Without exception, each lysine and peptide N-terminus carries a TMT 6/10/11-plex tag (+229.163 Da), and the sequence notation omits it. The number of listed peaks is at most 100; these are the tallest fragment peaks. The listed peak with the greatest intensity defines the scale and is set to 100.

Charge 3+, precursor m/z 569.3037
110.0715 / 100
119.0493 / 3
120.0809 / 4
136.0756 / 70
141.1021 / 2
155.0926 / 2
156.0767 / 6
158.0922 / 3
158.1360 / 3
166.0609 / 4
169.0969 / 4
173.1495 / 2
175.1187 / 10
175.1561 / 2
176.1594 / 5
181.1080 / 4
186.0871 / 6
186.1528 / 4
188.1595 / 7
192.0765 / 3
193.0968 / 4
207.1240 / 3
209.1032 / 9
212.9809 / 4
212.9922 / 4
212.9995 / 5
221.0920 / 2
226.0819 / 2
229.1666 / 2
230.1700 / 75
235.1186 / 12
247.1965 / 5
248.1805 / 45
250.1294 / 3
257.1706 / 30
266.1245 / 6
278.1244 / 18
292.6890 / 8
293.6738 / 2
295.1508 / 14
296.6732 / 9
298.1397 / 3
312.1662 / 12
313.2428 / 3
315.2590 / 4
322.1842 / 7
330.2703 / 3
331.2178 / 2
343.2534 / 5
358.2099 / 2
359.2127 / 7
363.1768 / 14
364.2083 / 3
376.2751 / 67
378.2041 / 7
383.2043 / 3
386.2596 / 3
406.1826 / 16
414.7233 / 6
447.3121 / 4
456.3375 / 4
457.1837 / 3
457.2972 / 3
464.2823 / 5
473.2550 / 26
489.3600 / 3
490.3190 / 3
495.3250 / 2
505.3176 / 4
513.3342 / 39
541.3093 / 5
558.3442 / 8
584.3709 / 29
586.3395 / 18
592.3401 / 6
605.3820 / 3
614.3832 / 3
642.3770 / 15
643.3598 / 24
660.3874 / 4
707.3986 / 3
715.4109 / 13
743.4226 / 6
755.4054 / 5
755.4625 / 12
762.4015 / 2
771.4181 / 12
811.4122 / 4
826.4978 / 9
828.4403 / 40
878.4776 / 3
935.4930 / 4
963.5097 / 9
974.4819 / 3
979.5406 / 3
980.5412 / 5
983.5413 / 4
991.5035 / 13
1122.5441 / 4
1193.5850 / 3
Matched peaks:
y1 +K 376.2751
y2 +H 513.3342
y2^2 257.1706
y3 +A 584.3709
y3^2 292.6890
y4 +M 715.4109
y4^2 358.2099
y5 +Y 878.4776
y6 +G 935.4930
b1 +E 359.2127
b2 +N 473.2550
b3 +L 586.3395
b4 +G 643.3598
b5 +Q 771.4181
b6 +G 828.4403
b7 +Y 991.5035
b8 +M 1122.5441
b9 +A 1193.5850
y2-18 495.3250
b6-17 811.4122
b7-17 974.4819
a1 331.2178
a3 558.3442
a5 743.4226
a7 963.5097
int. GQ-28 158.0922
int. AH-28 181.1080
int. GQ 186.0871
int. GY-28 193.0968
int. AH 209.1032
int. GY 221.0920
H immonium 110.0715
Y immonium 136.0756
whole tag 230.1700
Peptide: ENLGQGYMAHK - 99%
Modifications: only the fixed ones | Formula: C69[13C]8H122N18[15N]2O21S | Calculated mass: 1704.9023 Da | Matched intensity: 62% | Cleavages seen: 10 of 10 | Protein: Epoxide hydrolase 1 (EPHX1, A0A9L0TSG4) | Organism: Equus caballus

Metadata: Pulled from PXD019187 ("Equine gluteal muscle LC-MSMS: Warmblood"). Derived from Equus caballus. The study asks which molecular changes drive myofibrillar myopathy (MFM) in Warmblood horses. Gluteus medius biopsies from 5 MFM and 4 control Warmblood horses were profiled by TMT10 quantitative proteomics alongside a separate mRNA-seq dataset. For digestion, trypsin was used. Acquisition was done on Q Exactive HF.